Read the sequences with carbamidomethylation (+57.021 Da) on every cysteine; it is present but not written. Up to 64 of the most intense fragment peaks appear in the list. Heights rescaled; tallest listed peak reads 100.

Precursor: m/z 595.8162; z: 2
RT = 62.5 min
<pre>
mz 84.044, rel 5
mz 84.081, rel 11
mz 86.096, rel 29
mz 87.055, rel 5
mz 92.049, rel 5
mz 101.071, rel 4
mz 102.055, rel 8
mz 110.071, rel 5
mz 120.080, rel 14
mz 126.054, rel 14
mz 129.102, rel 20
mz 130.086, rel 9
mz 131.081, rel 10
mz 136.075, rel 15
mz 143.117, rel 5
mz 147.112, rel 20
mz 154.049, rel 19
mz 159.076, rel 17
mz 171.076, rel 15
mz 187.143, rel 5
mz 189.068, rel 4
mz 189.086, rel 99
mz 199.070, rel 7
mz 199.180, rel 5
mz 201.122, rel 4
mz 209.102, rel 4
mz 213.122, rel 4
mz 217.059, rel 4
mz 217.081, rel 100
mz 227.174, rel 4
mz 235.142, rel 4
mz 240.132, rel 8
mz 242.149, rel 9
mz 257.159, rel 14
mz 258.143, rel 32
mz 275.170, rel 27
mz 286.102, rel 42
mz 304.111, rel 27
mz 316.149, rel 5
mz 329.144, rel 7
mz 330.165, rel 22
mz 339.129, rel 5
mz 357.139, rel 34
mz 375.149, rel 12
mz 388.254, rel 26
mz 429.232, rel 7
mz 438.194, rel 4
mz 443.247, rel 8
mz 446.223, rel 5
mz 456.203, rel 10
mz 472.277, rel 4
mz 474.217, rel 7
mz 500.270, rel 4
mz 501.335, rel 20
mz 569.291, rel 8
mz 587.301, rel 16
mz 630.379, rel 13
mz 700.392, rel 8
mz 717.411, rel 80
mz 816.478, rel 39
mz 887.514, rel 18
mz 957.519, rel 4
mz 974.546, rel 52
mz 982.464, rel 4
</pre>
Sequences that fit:
1) ESVASIVSVGDK	0.35
Precursor neutral mass: 1189.618 Da
Fragment ions: 84.04 is E-H2O immonium; 84.08 is K-NH3 immonium; 86.10 is L/I immonium; 102.06 is a1; 129.10 is y1-H2O; 130.09 is y1-NH3; 131.08 is internal AS-CO; 147.11 is y1; 159.08 is internal AS; 189.09 is a2; 199.07 is b2-H2O; 201.12 is internal SI; 217.08 is b2; 240.13 is internal SVA-H2O; 258.14 is internal SVA; 316.15 is b3; 446.22 is a5; 456.20 is b5-H2O; 474.22 is b5; 569.29 is b6-H2O; 587.30 is b6; 717.41 is y7; 957.52 is y10-NH3; 974.55 is y10

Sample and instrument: Experimental condition: organism: bacterioplankton community (unclassified bacteria); material: seawater, 0.2-3 µm filter fraction (free-living bacteria); setting: coastal North Sea, 1 m depth, spring phytoplankton bloom; time: sampling day 7; time of day: 9 pm (late); fraction: gel slice 19. Protease for the digest: trypsin. Mass spectrometer: Q Exactive. Fragmentation method: HCD.